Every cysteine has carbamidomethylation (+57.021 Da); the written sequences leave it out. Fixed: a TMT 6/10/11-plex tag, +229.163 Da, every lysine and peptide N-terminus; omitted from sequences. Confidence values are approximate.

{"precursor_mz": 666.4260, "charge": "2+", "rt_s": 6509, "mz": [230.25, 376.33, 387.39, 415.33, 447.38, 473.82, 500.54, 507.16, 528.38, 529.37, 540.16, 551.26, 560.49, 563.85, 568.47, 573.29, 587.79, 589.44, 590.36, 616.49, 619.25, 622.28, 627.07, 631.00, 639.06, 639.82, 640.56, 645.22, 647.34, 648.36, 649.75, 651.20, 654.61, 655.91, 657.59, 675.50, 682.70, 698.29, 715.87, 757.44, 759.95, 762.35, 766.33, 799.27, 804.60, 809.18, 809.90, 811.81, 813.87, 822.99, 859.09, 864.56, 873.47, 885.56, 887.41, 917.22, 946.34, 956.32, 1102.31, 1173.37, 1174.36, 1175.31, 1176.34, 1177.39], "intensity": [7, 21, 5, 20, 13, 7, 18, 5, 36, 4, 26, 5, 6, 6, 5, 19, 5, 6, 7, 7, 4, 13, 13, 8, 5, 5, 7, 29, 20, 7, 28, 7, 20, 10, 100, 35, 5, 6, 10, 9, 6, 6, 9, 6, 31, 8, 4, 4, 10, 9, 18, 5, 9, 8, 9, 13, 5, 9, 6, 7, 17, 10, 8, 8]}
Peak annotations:
376.33 y1
387.39 a2
415.33 b2
447.38 y2
500.54 a3
528.38 b3
529.37 b3 isotope
560.49 y3
640.56 y4-NH3
675.50 b4
804.60 y5
885.56 b6
Rank 1: GQLFPLAK (very high, 99%)
Precursor mass error: -0.3 ppm | Bond coverage: 6 of 7 | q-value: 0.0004 | Protein's organism: Homo sapiens | Measured neutral mass: 1330.837 Da | Order not fixed by the main ion series: G1-Q2

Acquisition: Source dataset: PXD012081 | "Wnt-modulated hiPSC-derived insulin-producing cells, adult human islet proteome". The sample is from Homo sapiens. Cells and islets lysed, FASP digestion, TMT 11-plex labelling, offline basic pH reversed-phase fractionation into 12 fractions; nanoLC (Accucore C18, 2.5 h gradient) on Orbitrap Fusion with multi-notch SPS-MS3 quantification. Sample details: run type: fraction series; material: hiPSC-derived pancreatic endocrine cells and adult pancreatic islets (mixed in TMT pool); extract: basic pH reversed-phase peptide fraction. Digest: trypsin. Run on Orbitrap Fusion, fragmented with CID. Low-resolution MS/MS; allow 0.5 m/z on fragment masses.